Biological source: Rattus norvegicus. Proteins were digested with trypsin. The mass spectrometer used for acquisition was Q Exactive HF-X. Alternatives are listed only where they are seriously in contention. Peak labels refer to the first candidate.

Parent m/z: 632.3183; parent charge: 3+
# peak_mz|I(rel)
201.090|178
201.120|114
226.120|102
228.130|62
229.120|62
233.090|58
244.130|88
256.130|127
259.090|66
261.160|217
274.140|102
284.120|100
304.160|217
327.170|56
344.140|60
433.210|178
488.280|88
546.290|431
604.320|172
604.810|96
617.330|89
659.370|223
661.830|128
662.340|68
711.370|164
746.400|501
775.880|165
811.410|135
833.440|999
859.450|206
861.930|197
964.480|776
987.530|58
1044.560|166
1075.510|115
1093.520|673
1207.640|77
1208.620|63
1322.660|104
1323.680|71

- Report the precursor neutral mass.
  It comes to 1893.933 Da, via (m/z − 1.00728) × 3.

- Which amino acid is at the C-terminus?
  Lysine (K).

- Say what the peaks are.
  {"261.160": "y2 +NK", "488.280": "y4 +NL", "617.330": "y5 +E", "859.450": "y7 +LE", "987.530": "y8 +K", "1044.560": "y9 +G", "1207.640": "y10 +Y", "604.320": "y10^2", "1322.660": "y11 +D", "661.830": "y11^2", "711.370": "y12^2 +V", "775.880": "y13^2 +E", "811.410": "y14^2 +A", "861.930": "y15^2 +T", "274.140": "b3 +TAT", "244.130": "y2-17", "256.130": "b3-18", "327.170": "b4-18"}

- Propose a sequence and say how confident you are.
  TATAEVDYGKLEENLNK
Probability correct: 0.99